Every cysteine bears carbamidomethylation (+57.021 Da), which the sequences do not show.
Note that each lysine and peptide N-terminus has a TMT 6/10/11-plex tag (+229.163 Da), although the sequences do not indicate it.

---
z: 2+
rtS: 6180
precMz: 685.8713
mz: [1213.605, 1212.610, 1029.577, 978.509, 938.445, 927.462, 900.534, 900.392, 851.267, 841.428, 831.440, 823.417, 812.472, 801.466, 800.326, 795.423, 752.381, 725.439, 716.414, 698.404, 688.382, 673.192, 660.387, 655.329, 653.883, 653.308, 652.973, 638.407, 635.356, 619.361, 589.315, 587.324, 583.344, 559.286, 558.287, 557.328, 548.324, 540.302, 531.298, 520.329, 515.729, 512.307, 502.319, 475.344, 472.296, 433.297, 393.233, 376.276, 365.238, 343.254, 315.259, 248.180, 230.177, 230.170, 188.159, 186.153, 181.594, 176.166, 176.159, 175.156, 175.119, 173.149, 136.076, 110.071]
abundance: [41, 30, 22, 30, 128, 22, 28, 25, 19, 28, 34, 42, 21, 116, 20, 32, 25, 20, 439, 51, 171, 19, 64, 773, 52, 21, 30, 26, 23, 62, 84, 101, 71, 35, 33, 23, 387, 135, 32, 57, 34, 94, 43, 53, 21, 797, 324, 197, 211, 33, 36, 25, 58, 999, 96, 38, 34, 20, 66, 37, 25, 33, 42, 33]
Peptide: YPFDADGK
Match probability: 55%
Other candidates: YFPDADGK (45%)
Two adjacent residues could be the other way round.
Neutral mass: 1369.728 Da
What each peak is for the first candidate:
- 376.276: y1
- 433.297: y2
- 548.324: y3
- 619.361: y4
- 978.509: y7
- 393.233: b1
- 752.381: b4
- 823.417: b5
- 938.445: b6
- 531.298: y3-NH3
- 365.238: a1
- 795.423: a5
- 136.076: imm(Y)
- 230.170: intact tag

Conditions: Origin (species): Sus scrofa domesticus. Sample conditions: material: lung tissue; tmt mix: control and hydrogen sulfide inhalation lung samples; fraction: fraction 4. Protease: trypsin. Precursors were fragmented using HCD; instrument: Orbitrap Fusion Lumos.